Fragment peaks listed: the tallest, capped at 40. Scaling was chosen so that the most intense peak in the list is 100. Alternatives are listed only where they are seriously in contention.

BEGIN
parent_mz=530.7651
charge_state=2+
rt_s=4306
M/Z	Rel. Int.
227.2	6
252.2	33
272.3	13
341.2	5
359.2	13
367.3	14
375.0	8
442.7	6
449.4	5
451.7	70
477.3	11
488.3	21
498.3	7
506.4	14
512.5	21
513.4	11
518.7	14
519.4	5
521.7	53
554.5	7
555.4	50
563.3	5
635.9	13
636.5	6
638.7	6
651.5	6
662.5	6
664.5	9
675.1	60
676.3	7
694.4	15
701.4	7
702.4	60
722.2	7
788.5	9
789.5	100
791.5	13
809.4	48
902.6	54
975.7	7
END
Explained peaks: y7 = 789.5, y8^2 = 451.7, y6 = 702.4, y8 = 902.6, precursor-H2O^2 = 521.7, y5 = 555.4, b8 = 809.4, y2 = 252.2, b5-H2O = 488.3, b7 = 694.4, y3 = 367.3, b5 = 506.4, b3 = 272.3, b4 = 359.2, b8-H2O = 791.5, y4 = 498.3, b4-H2O = 341.2, b6 = 563.3
Top candidate: SALSFGMDPK(+8) (0.99)
Modified residues: a heavy SILAC label on K10
Molecular formula: C40[13C]6H73N9[15N]2O15S
Monoisotopic mass: 1059.5150 Da
Precursor mass error: +0.6 ppm
Bonds covered: 7 of 9
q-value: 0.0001
Protein's organism: Staphylococcus aureus
Neutral mass: 1059.516 Da
Residues the ladder does not order: S1-A2, P9-K10

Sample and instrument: Sample organism: Staphylococcus aureus subsp. aureus str. Newman. For digestion, trypsin was used. The data were collected using CID fragmentation. Fragment m/z values are accurate only to about 0.5.